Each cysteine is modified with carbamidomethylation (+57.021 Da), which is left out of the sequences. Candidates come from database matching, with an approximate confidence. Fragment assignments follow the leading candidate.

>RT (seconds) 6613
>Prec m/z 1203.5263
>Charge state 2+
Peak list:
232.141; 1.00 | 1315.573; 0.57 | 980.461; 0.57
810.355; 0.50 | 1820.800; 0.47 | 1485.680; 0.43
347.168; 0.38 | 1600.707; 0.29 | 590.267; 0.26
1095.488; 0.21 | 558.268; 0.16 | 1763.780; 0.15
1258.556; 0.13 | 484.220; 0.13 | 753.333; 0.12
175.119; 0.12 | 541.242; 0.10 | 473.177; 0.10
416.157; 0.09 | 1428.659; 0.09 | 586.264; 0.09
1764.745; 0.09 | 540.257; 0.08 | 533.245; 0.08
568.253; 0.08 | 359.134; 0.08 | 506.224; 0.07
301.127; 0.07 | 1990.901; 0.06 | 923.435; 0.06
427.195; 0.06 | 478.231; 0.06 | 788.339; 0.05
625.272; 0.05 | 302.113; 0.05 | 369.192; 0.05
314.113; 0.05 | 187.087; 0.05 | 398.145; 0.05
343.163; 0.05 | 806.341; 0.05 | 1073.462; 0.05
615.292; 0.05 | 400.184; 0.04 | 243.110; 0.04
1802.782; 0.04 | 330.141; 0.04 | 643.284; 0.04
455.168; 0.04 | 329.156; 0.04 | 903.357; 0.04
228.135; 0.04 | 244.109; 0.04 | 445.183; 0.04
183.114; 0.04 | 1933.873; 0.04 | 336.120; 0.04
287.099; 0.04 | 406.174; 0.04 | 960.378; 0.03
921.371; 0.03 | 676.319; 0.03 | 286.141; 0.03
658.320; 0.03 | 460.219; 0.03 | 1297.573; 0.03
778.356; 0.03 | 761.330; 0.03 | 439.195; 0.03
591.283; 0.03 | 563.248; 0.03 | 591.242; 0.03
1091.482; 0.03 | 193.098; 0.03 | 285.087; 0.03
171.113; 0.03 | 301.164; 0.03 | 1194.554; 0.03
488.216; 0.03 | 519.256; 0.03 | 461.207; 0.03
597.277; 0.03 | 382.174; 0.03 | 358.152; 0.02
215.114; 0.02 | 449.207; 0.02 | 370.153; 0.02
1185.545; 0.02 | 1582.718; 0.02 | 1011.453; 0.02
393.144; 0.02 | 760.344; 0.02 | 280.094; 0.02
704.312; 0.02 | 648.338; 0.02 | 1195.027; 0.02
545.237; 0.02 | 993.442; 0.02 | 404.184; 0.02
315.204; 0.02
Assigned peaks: 175.119 (y1); 232.141 (y2); 347.168 (y3); 533.245 (y4); 590.267 (y5); 753.333 (y6); 810.355 (y7); 923.435 (y8); 980.461 (y9); 1095.488 (y10); 1258.556 (y11); 1315.573 (y12); 1428.659 (y13); 1485.680 (y14); 1600.707 (y15); 1763.780 (y16); 1820.800 (y17); 1933.873 (y18); 1990.901 (y19); 301.127 (b3); 416.157 (b4); 473.177 (b5); 586.264 (b6); 643.284 (b7); 806.341 (b8); 921.371 (b9); 1091.482 (b11); 215.114 (y2-17); 329.156 (y3-18); 330.141 (y3-17); 1297.573 (y12-18); 1802.782 (y17-18); 398.145 (b4-18); 455.168 (b5-18); 568.253 (b6-18); 625.272 (b7-18); 788.339 (b8-18); 903.357 (b9-18); 960.378 (b10-18); 1073.462 (b11-18); 445.183 (a5); 558.268 (a6); 615.292 (a7); 778.356 (a8); 171.113 (int(GL)); 228.135 (int(GLG)); 244.109 (int(GW)); 286.141 (int(DGL)); 302.113 (int(WD)); 336.120 (int(GYD)); 343.163 (int(DGLG)); 359.134 (int(GWD)); 393.144 (int(GYDG)); 449.207 (int(LGYD))
Possible peptides: {"GGWDGLGYDGLGYDGIGYGWN[Deamidated]GR": "99%"}
Modified residues: deamidation on N21
Molecular formula: C109H144N28O35
Calculated mass: 2405.0349 Da
Precursor error: +1.3 ppm
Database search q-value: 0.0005
Species: Bombyx mori
Residues whose order the peaks leave open: G1-W3

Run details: This sample is of Bombyx mori origin. Conditions of this sample: material: whole animal; time: egg, freshly laid (white); stage: egg. Proteins were proteolysed with trypsin. Run on Orbitrap Exploris 480, fragmented with HCD.